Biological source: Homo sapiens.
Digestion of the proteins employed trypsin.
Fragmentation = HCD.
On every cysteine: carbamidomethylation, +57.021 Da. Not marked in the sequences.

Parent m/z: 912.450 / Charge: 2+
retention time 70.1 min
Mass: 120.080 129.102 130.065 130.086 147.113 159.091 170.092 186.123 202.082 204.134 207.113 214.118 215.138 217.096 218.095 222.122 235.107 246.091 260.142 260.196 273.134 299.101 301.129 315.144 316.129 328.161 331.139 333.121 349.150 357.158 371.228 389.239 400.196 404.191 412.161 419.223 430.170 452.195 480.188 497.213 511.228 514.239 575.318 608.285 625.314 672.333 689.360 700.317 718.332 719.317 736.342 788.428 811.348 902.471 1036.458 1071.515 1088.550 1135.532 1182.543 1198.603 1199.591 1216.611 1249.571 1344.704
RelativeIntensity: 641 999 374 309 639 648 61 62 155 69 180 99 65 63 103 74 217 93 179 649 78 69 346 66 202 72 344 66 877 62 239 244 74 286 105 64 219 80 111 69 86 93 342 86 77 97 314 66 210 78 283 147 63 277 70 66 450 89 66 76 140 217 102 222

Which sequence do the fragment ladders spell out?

Charge 2+ and m/z 912.450 put the neutral mass of the precursor at 1822.885 Da.

Here is the y series, read from the C-terminus and starting from water plus a proton (19.018):
y1 147.113: +128.095 = K
y2 260.196: +113.083 = L/I
y3 389.239: +129.043 = E
y4 575.318: +186.079 = W
y5 689.360: +114.042 = N
y6 788.428: +99.068 = V
y7 902.471: +114.043 = N
y8 1088.550: +186.079 = W
y9 1216.611: +128.061 = Q
y10 1344.704: +128.093 = K
Step from the last y ion to MH+: 479.19 = a gap of unknown composition

b ladder (N-terminus first), start = proton (1.007):
b2 235.107: +234.100 = possibly A + Y, or F + S, or H + P (order not shown)
b3 349.150: +114.043 = N
b4 480.188: +131.038 = M
b5 608.285: +128.097 = K
b6 736.342: +128.057 = Q
b8 1036.458: +300.116 = possibly H + Y, or N + W (order not shown)
b9 1135.532: +99.074 = V
b10 1249.571: +114.039 = N

Putting the steps together: [234.100 Da]NMKQWNVNWELK. This is not a full sequence. Each L may be isoleucine.

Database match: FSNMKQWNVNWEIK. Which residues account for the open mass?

Gap 234.100 -> FS (234.100)
Whole peptide: calculated 1822.882 Da, measured 1822.885.

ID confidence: 0.99
Ion assignments: [(120.080, "imm F"), (129.102, "y1-H2O"), (130.086, "y1-NH3"), (147.113, "y1"), (159.091, "imm W"), (186.123, "internal-NV-CO"), (202.082, "internal-SN"), (207.113, "a2"), (214.118, "internal-NV"), (217.096, "b2-H2O"), (218.095, "internal-NM-CO"), (235.107, "b2"), (246.091, "internal-NM"), (260.142, "internal-MK"), (260.196, "y2"), (273.134, "internal-WN-CO"), (301.129, "internal-WN"), (315.144, "internal-QW"), (316.129, "internal-WE"), (328.161, "internal-NVN"), (331.139, "b3-H2O"), (333.121, "internal-SNM"), (349.150, "b3"), (371.228, "y3-H2O"), (389.239, "y3"), (400.196, "internal-WNV"), (412.161, "internal-NWE-H2O"), (430.170, "internal-NWE"), (452.195, "a4"), (480.188, "b4"), (514.239, "internal-WNVN"), (575.318, "y4"), (608.285, "b5"), (672.333, "y5-NH3"), (689.360, "y5"), (718.332, "b11(2+)"), (719.317, "b6-NH3"), (736.342, "b6"), (788.428, "y6"), (902.471, "y7"), (1036.458, "b8"), (1071.515, "y8-NH3"), (1088.550, "y8"), (1135.532, "b9"), (1198.603, "y9-H2O"), (1199.591, "y9-NH3"), (1216.611, "y9"), (1249.571, "b10"), (1344.704, "y10")]